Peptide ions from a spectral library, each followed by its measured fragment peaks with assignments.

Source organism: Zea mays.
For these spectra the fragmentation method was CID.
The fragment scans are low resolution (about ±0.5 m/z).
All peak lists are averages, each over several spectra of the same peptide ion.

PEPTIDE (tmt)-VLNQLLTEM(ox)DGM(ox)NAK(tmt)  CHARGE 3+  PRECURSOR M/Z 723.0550
230.16 [0.07],
329.29 [0.04] "b1",
376.21 [0.40] "y1",
399.21 [0.06],
442.44 [0.08] "b2",
446.28 [0.03],
447.40 [0.17] "y2",
455.73 [0.06],
493.21 [0.06],
505.79 [0.05],
514.25 [0.08] "y7^2",
531.87 [0.04],
539.33 [0.03],
544.46 [0.05],
547.70 [0.04],
550.38 [0.04],
556.47 [0.03] "b3",
560.69 [0.04],
561.53 [0.28] "y3",
562.41 [0.09] "y3 13C",
569.93 [0.05],
578.66 [0.09] "y8^2",
587.62 [0.04],
588.41 [0.03],
602.61 [0.06],
605.50 [0.04],
606.49 [0.04],
609.85 [0.03],
611.77 [0.04],
620.25 [0.04],
620.92 [0.10],
629.26 [0.29] "y9^2",
631.31 [0.06],
635.40 [0.10] "b9-18^2",
644.30 [0.09] "b9^2",
656.52 [0.06],
658.45 [0.16],
659.47 [0.07],
660.92 [0.05],
661.69 [0.03],
662.82 [0.04],
668.29 [0.06],
672.44 [0.04],
676.59 [0.05],
677.47 [0.06],
679.34 [0.03],
680.79 [0.05],
682.95 [0.03],
683.85 [0.04],
684.54 [0.21] "b4",
685.82 [0.11] "y10^2",
686.90 [0.05],
690.04 [0.21],
691.13 [0.08],
692.27 [0.04],
693.18 [0.08],
694.02 [0.07],
695.19 [0.04],
695.92 [0.17],
746.27 [0.03],
763.37 [0.04],
765.43 [0.13] "y5",
778.00 [0.04],
787.50 [0.03],
794.38 [0.06],
796.25 [0.05],
797.55 [0.24] "b5",
799.62 [0.04],
803.69 [0.14],
810.92 [0.04],
811.66 [0.04],
814.53 [0.04],
829.18 [0.04],
851.86 [0.16],
855.61 [0.04],
860.79 [0.06],
864.09 [0.08],
865.01 [0.04],
880.58 [0.13] "y6",
882.46 [0.04],
884.53 [0.05],
887.45 [0.18] "b14-18^2",
891.64 [0.04],
896.46 [1.00] "b14^2",
900.02 [0.03],
909.87 [0.13],
910.61 [0.47] "b6",
983.65 [0.05],
984.65 [0.04],
1003.51 [0.04],
1009.66 [0.04],
1011.58 [0.22] "b7",
1027.54 [0.08] "y7",
1139.72 [0.05],
1140.88 [0.07],
1156.19 [0.04],
1285.50 [0.04],
1287.76 [0.10] "b9",
1288.75 [0.07] "b9 13C",
1402.64 [0.04] "b10"
Match confidence: almost certain, 99%

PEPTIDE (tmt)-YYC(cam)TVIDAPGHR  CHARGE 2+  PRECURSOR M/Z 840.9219
363.34 [0.02],
406.32 [0.02],
502.42 [0.03],
520.37 [0.06] "y5-17",
538.31 [0.17] "b2-18",
625.43 [0.02],
652.43 [0.04] "y6",
716.32 [0.04] "b3",
726.43 [0.02],
762.64 [0.03],
765.52 [0.05] "y7",
766.54 [0.01] "y7 13C",
773.44 [0.03],
789.46 [0.05] "a4",
864.51 [0.02] "y8",
888.37 [0.04] "a5",
965.60 [0.04] "y9",
1029.52 [0.12] "b6",
1030.53 [0.04] "b6 13C",
1108.70 [0.02],
1125.62 [0.06] "y10",
1126.62 [0.03],
1144.45 [1.00] "b7",
1145.53 [0.35] "b7 13C",
1197.44 [0.01] "b8-18",
1215.54 [0.10] "b8",
1216.59 [0.05] "b8 13C",
1288.57 [0.07] "y11",
1451.65 [0.03],
1506.57 [0.04] "b11",
1523.75 [0.04],
1524.73 [0.04],
1525.78 [0.03]
Match confidence: almost certain, 99%

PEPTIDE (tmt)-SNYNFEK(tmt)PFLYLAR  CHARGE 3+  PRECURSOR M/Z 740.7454
431.35 [0.05] "b2",
635.48 [0.05] "y5",
654.36 [0.03],
657.40 [0.15],
671.39 [0.55] "b7^2",
715.33 [0.01],
748.45 [0.02],
781.44 [0.05],
782.50 [0.05] "y6",
784.63 [0.03] "b9-18^2",
814.26 [0.06] "y11^2",
850.17 [0.42] "b10^2",
851.16 [0.08],
855.38 [0.10] "b5",
856.47 [0.04] "b5 13C",
861.58 [0.04],
879.56 [0.44] "y7",
880.56 [0.21] "y7 13C",
895.90 [0.08] "y12^2",
923.63 [0.05],
932.17 [0.29],
953.67 [0.07],
984.36 [0.22] "b6",
985.53 [0.10] "b6 13C",
987.88 [0.12] "b12^2",
988.83 [0.16],
996.40 [0.23],
1001.40 [0.08],
1025.30 [0.10],
1031.98 [0.52],
1032.83 [1.00],
1033.79 [0.60],
1080.03 [0.05],
1186.76 [0.03],
1236.85 [0.03] "y8"
Match confidence: almost certain, 99%

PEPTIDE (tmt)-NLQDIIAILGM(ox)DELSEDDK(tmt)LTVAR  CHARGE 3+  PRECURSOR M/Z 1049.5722
344.36 [0.08] "b1",
407.37 [0.10],
429.56 [0.09],
459.05 [0.97] "y6^2",
499.36 [0.11],
516.61 [1.00] "y7^2",
517.58 [0.09],
574.54 [0.11],
656.31 [0.08],
671.59 [0.07],
673.36 [0.07],
683.07 [0.16],
686.16 [0.16],
699.62 [0.08],
700.50 [0.44] "b4",
709.63 [0.10],
738.46 [0.12] "y11^2",
739.89 [0.10],
742.80 [0.08],
788.71 [0.08],
789.78 [0.09],
794.17 [0.38] "y12-18^2",
803.03 [0.80] "y12^2",
805.16 [0.07],
806.38 [0.10],
813.50 [0.50] "b5",
814.38 [0.08] "b5 13C",
832.62 [0.12],
835.18 [0.07],
852.10 [0.17],
861.28 [0.07],
862.21 [0.08],
874.78 [0.11],
876.80 [0.12],
892.54 [0.11],
902.10 [0.19],
916.78 [0.14] "y6",
917.79 [0.27],
926.56 [0.17] "b6",
927.62 [0.36] "b15-18^2",
962.68 [0.09] "y15^2",
987.36 [0.23],
988.12 [0.10],
996.94 [0.19],
997.64 [0.32] "b7",
998.81 [0.46],
1007.25 [0.35],
1008.39 [0.08],
1010.09 [0.11] "y16-18^2",
1014.23 [0.36],
1014.98 [0.07],
1016.71 [0.07],
1019.33 [0.14] "y16^2",
1022.30 [0.68],
1023.13 [0.39],
1056.53 [0.07],
1079.29 [0.13],
1080.38 [0.09],
1110.75 [0.22] "b8",
1159.32 [0.09],
1163.15 [0.16],
1167.71 [0.15] "y19^2",
1171.29 [0.09],
1176.30 [0.12],
1191.77 [0.14],
1192.79 [0.48],
1193.72 [0.10],
1223.81 [0.32] "b9",
1224.84 [0.29] "b9 13C",
1225.49 [0.07],
1243.06 [0.19],
1250.63 [0.07],
1275.51 [0.12],
1280.70 [0.09] "b10",
1305.79 [0.20],
1319.16 [0.12],
1320.08 [0.09],
1361.05 [0.21],
1362.70 [0.30] "y10",
1363.95 [0.10],
1406.53 [0.08],
1419.18 [0.13],
1434.21 [0.08],
1454.94 [0.27],
1459.64 [0.11],
1462.96 [0.14],
1463.91 [0.31],
1464.59 [0.13],
1476.45 [0.08],
1478.11 [0.12],
1478.91 [0.26],
1486.36 [0.13],
1487.10 [0.08] "b23^2",
1495.75 [0.11],
1542.95 [0.09] "b12",
1803.19 [0.08],
1808.25 [0.08],
1860.22 [0.12],
1956.25 [0.08],
1973.66 [0.10]
Match confidence: almost certain, 99%

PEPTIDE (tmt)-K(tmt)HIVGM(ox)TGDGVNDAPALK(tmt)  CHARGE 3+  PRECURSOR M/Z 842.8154
349.01 [0.07],
362.74 [0.09] "b2^2",
376.38 [0.15] "y1",
405.83 [0.06],
419.50 [0.19] "b3^2",
468.80 [0.17] "b4^2",
469.51 [0.06],
489.39 [0.15] "y2",
497.28 [0.12] "b5^2",
538.80 [0.14],
539.57 [0.05],
560.39 [0.08] "y3",
570.68 [0.07],
575.61 [0.04],
580.24 [0.07],
580.96 [0.05],
587.53 [0.09] "b1",
589.56 [0.05],
612.65 [0.05],
617.81 [0.06],
626.78 [0.09],
656.04 [0.04],
656.86 [0.10],
657.51 [1.00] "y4",
658.51 [0.28] "y4 13C",
666.56 [0.08],
675.43 [0.90],
676.19 [0.33],
696.84 [0.05],
698.33 [0.07],
704.30 [0.21],
707.40 [0.54] "b9^2",
708.11 [0.50],
724.47 [0.18] "b2",
727.66 [0.09],
728.57 [0.77] "y5",
729.56 [0.22] "y5 13C",
730.47 [0.05],
735.99 [0.19] "b10^2",
736.97 [0.05],
739.25 [0.11],
740.10 [0.06],
753.38 [0.26],
754.09 [0.16],
769.41 [0.05],
770.36 [0.05],
771.52 [0.15],
776.57 [0.07],
777.43 [0.05],
785.41 [0.33] "b11^2",
786.24 [0.13],
789.22 [0.06],
790.52 [0.32],
799.09 [0.08],
801.29 [0.06],
802.15 [0.04],
804.33 [0.05],
806.03 [0.04],
807.42 [0.21],
809.74 [0.21] "a3",
810.48 [0.22],
811.26 [0.17],
812.43 [0.04],
815.87 [0.65],
858.91 [0.11],
859.79 [0.13],
868.05 [0.63],
868.70 [0.52],
882.47 [0.04],
891.36 [0.09],
892.10 [0.05],
894.88 [0.18],
900.03 [0.84] "b13^2",
900.74 [0.40],
903.77 [0.61],
904.69 [0.05],
926.79 [0.12] "b14-18^2",
935.78 [0.71] "b14^2",
936.66 [0.26],
937.61 [0.05],
940.23 [0.04],
957.52 [0.32] "y7",
958.60 [0.08] "y7 13C",
987.40 [0.06],
1019.42 [0.05],
1020.21 [0.07],
1030.51 [0.04],
1044.57 [0.05],
1075.82 [0.05],
1076.64 [0.09],
1113.59 [0.41] "y9",
1114.64 [0.15] "y9 13C",
1146.45 [0.04],
1153.01 [0.06],
1154.09 [0.06],
1155.37 [0.09],
1177.09 [0.05],
1185.21 [0.11],
1186.85 [0.04],
1526.73 [0.04]
Match confidence: almost certain, 99%